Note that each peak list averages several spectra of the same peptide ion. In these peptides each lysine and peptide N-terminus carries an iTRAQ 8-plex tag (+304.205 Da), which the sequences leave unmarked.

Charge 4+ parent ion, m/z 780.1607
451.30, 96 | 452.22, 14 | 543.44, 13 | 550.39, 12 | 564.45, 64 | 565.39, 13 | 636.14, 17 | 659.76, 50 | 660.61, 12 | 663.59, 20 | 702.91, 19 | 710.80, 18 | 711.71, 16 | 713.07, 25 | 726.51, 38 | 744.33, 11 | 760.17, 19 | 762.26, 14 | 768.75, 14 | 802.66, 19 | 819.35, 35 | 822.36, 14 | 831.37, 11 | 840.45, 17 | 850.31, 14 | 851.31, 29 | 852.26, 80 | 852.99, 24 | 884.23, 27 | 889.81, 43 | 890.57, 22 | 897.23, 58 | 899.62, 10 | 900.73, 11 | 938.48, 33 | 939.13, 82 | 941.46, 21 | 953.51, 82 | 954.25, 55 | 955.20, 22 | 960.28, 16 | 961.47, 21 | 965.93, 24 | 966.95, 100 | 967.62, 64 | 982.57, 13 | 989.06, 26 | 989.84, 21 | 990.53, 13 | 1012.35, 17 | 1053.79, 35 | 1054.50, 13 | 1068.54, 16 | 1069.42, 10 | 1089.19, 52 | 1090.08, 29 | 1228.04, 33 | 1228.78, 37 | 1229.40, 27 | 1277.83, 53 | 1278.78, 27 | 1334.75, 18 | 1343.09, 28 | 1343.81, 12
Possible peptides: {"MVHNGIEYGDMQLIAEAYDVLK": 0.99}
Modified residues: only the fixed ones; Elemental formula: C125[13C]14H221N33[15N]2O41S2; Theoretical neutral mass: 3116.6136 Da; Backbone bonds with an ion: 10 of 21; From protein: 6-phosphogluconate dehydrogenase, decarboxylating 2 (PGD2, Q9FWA3); Residues: 189-210; Species: Arabidopsis thaliana; Order taken from the database: M1-E7, Y8-D10, M11-L13, Y18-D19
Labelled peaks: y1 (451.30), y1 iso1 (452.22), b7^2+ (543.44), y2 (564.45), y2 iso1 (565.39), y3 or y9^2+ (663.59), b10^2+ (710.80), b12^2+ or y12-H2O^2+ (840.45), b13^2+ (897.23), b6-H2O (938.48), y5 (941.46), b14^2+ (953.51), b15^2+ (989.06), b16^2+ (1053.79), b7-NH3 (1068.54), b7-NH3 iso1 (1069.42), b17^2+ (1089.19), b19^2+ (1228.04), b20^2+ (1277.83)

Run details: The sample was taken from Arabidopsis thaliana. The technique used to fragment the peptides was CID. Fragment tolerance: 0.5 m/z.